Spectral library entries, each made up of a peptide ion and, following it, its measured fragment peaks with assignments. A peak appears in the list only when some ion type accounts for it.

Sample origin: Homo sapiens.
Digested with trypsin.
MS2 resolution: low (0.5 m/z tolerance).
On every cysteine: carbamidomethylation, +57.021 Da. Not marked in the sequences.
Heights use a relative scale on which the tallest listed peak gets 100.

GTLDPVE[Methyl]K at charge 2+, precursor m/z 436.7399
<peaks>
• 159.1; I=6.35 b2
• 254.1; I=13.10 b3-H2O
• 290.2; I=1.38 y2
• 357.8; I=20.81 y6(2+)
• 427.8; I=100.00 prec-H2O(2+)
• 486.3; I=10.84 y4
• 487.4; I=3.82 y4 13C
• 583.5; I=21.56 b6
• 601.3; I=28.52 y5
• 602.4; I=8.40 y5 13C
• 714.5; I=41.48 y6
• 715.5; I=14.20 y6 13C
• 726.4; I=8.51 b7
• 727.3; I=3.06 b7 13C
</peaks>
Match probability: 0.90

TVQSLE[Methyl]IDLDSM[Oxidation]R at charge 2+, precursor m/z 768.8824
<peaks>
• 409.0; I=46.66 y3
• 529.3; I=39.23 b5
• 561.3; I=8.39 y9(2+)
• 637.3; I=59.43 y5
• 668.9; I=100.00 y11(2+)
• 672.4; I=32.53 b6
• 865.2; I=15.34 y7
• 900.4; I=67.03 b8
• 1008.6; I=80.62 y8
• 1128.6; I=5.89 b10
• 1208.7; I=13.49 y10
</peaks>
Match probability: 0.90